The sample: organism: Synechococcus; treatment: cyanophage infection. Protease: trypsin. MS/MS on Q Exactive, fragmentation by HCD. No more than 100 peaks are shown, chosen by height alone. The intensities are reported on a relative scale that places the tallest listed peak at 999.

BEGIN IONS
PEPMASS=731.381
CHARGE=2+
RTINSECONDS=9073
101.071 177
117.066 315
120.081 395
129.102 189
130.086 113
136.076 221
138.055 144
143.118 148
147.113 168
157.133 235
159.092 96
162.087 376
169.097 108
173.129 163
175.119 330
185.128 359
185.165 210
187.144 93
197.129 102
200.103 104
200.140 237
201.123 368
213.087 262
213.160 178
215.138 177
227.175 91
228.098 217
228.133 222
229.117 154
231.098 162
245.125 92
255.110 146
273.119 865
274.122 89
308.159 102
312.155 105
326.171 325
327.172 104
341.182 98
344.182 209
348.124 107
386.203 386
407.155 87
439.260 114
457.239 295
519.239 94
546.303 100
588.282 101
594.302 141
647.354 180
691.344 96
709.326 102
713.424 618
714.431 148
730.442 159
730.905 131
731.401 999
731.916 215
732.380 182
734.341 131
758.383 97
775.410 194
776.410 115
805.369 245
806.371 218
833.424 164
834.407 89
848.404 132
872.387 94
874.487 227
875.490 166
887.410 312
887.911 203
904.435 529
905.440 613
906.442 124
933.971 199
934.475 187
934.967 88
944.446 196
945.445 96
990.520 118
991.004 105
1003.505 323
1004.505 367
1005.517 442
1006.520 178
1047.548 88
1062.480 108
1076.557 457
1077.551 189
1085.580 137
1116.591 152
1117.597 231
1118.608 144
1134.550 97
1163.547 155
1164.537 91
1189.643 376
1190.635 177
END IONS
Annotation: y1 +K 147.113, y4 +NWV 546.303, y5 +T 647.354, y6 +Q 775.410, y7 +V 874.487, y8 +M 1005.517, y9 +A 1076.557, y10 +L 1189.643, b2 +(cam)-SQ 273.119, b3 +L 386.203, b4 +A 457.239, b5 +M 588.282, y1-H2O 129.102, y1-NH3 130.086, y6-NH3 758.383, b2-H2O 255.110, a1 117.066, a2 245.125, imm. Q 101.071, imm. W 159.092, b2 13C 274.122, y6 13C 776.410, y7 13C 875.490, y8 13C 1006.520
Suggested sequence: (cam)-SQLAMVQTNWVK (medium, 70%)